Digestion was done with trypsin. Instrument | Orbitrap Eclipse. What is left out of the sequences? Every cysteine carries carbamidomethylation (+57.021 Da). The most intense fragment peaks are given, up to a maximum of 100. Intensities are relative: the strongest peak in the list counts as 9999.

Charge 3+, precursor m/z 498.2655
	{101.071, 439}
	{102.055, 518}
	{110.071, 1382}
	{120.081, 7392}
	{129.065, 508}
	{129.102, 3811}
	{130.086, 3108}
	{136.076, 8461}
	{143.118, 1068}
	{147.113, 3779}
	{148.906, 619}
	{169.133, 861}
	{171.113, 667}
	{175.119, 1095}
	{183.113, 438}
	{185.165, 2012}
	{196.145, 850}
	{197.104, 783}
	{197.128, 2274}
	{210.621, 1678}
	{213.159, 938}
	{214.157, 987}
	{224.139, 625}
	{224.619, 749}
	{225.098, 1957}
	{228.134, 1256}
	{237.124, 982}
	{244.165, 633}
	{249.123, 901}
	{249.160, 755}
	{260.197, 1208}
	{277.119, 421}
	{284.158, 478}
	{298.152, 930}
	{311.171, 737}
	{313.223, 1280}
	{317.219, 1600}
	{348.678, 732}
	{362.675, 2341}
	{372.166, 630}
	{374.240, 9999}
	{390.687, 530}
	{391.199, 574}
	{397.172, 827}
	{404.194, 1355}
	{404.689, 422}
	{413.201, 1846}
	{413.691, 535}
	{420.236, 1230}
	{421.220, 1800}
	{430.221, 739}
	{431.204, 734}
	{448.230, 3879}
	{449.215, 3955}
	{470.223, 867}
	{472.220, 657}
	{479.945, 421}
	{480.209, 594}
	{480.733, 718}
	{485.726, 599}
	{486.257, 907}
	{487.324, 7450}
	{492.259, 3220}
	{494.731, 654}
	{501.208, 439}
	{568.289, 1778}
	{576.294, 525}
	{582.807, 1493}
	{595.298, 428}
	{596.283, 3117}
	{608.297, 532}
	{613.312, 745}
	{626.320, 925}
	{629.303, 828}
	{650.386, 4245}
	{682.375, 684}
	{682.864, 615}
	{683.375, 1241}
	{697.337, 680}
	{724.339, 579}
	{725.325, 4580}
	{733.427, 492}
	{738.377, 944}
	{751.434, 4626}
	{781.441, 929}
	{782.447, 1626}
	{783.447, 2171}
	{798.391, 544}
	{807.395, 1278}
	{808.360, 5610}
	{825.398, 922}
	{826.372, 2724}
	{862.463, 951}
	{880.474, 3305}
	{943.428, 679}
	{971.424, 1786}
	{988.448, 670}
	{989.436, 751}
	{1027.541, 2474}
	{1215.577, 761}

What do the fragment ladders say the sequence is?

The precursor ion (m/z 498.2655, charge 3+) has a neutral mass of 1491.775 Da.

With water plus a proton (19.018) as the starting point, the y ladder from the C-terminus reads:
y1 147.113: +128.095 = K
y2 260.197: +113.084 = L/I
y3 317.219: +57.022 = G
y4 374.240: +57.021 = G
y5 487.324: +113.084 = L/I
y6 650.386: +163.062 = Y
y7 751.434: +101.048 = T
y8 880.474: +129.040 = E
y9 1027.541: +147.067 = F
Whole peptide (MH+) minus the last y ion: 465.24 = an unresolved gap

Reading, N- to C-terminus: (465.24 Da)FETYLGGLK (unresolved stretches are given as masses). I and L are not distinguished.

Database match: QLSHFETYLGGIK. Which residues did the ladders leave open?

The gap of 465.24 is QLSH, calculated 465.234.
The peptide's calculated mass is 1491.772 Da.

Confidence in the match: firm
Fragment ions:
mz,ion
147.113,y1
260.197,y2
317.219,y3
374.240,y4
487.324,y5
244.165,y5^2+
650.386,y6
751.434,y7
880.474,y8
1027.541,y9
582.807,y10^2+
626.320,y11^2+
682.864,y12^2+
613.312,b5
129.102,y1-H2O
130.086,y1-NH3
733.427,y7-H2O
862.463,y8-H2O
224.139,b2-H2O
311.171,b3-H2O
448.230,b4-H2O
449.215,b4-NH3
224.619,b4-H2O^2+
595.298,b5-H2O
596.283,b5-NH3
298.152,b5-H2O^2+
724.339,b6-H2O
725.325,b6-NH3
362.675,b6-H2O^2+
826.372,b7-NH3
413.201,b7-H2O^2+
413.691,b7-NH3^2+
988.448,b8-H2O
989.436,b8-NH3
494.731,b8-H2O^2+
1215.577,b11-H2O
608.297,b11-H2O^2+
101.071,a1
214.157,a2
492.259,precursor-H2O^3+
143.118,internal LG-CO
171.113,internal LG
197.104,internal SH-CO
225.098,internal SH
228.134,internal LGG
249.123,internal FE-CO
277.119,internal FE
372.166,internal SHF
391.199,internal YLGG
501.208,internal SHFE
102.055,Imm-E
110.071,Imm-H
120.081,Imm-F
136.076,Imm-Y